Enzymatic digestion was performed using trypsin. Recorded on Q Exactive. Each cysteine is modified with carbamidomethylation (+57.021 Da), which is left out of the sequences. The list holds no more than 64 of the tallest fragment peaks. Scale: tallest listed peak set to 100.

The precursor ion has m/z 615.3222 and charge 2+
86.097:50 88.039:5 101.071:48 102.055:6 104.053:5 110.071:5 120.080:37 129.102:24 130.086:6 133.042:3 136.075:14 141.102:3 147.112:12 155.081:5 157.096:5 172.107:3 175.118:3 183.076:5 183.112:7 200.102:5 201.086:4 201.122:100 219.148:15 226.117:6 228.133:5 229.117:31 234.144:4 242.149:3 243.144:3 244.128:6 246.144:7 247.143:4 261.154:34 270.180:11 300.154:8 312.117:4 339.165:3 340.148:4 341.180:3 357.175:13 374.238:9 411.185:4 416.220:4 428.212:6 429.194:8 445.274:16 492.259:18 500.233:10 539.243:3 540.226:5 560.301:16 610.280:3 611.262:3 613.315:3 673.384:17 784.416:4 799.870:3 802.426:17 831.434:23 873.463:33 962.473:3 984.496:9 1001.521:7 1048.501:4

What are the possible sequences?
* DLQAELDAINK, probability 99%

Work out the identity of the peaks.
L/I immonium at 86.097, a_1 at 88.039, Q immonium at 101.071, E immonium at 102.055, y_1-H2O at 129.102, y_1-NH3 at 130.086, y_1 at 147.112, int(QA-CO) at 172.107, int(AE-H2O) at 183.076, int(QA) at 200.102, int(AE) at 201.086, a_2 at 201.122, int(IN) at 228.133, b_2 at 229.117, int(LQ) at 242.149, y_2-H2O at 243.144, y_2-NH3 at 244.128, y_2 at 261.154, int(LDA) at 300.154, b_3-H2O at 339.165, b_3-NH3 at 340.148, b_3 at 357.175, y_3 at 374.238, b_4-NH3 at 411.185, b_4 at 428.212, int(AELD) at 429.194, y_4 at 445.274, y_9-H2O++ at 492.259, b_5-H2O at 539.243, b_5-NH3 at 540.226, y_5 at 560.301, y_6 at 673.384, y_7-H2O at 784.416, y_7 at 802.426, y_8 at 873.463, y_9-NH3 at 984.496, y_9 at 1001.521

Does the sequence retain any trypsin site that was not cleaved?
Count: 0.

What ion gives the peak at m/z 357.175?
That's b_3 at m/z 357.175, in other words the first 3 residues (DLQ), charge 1+.